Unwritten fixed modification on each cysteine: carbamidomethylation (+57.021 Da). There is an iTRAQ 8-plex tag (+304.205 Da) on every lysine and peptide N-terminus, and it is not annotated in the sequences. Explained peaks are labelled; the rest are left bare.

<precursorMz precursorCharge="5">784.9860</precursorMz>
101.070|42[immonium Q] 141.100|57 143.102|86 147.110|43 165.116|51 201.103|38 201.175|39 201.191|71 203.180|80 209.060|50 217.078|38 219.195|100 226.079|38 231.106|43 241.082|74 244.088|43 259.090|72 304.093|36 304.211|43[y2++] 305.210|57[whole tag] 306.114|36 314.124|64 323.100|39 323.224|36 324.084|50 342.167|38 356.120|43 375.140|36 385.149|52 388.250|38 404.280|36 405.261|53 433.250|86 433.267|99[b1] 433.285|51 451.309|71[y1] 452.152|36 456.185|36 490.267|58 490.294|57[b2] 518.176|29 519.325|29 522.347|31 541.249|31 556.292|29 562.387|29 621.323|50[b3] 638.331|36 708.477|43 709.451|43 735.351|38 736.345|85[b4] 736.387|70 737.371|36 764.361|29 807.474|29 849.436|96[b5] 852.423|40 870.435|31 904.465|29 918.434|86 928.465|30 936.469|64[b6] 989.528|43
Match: QGMDLSANQDEETDQETFQLEIDRDTRK
Estimated confidence: fairly high, 90%
Monoisotopic mass: 3919.8955 Da
Error: -0.5 ppm
Matched intensity: 21%
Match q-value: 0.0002
From protein: Fascin (Fscn1, P85845)
Location: 277-304

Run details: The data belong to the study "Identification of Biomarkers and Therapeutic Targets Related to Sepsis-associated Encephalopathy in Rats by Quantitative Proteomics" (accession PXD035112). Sample organism: Rattus norvegicus. The study looks for brain proteins altered in sepsis-associated encephalopathy in a rat model. Rats got cecal ligation and puncture (CLP) or sham surgery, whole brains were taken 24 h later, and pooled brain lysates from both groups were compared by isobaric-labelled quantitative proteomics. Conditions of this sample: strain: Sprague-Dawley; material: whole brain tissue; time: 24 h after surgery; mixed groups: cecal ligation and puncture sepsis and sham surgery. Digestion: trypsin. The instrument in this experiment was TripleTOF 5600.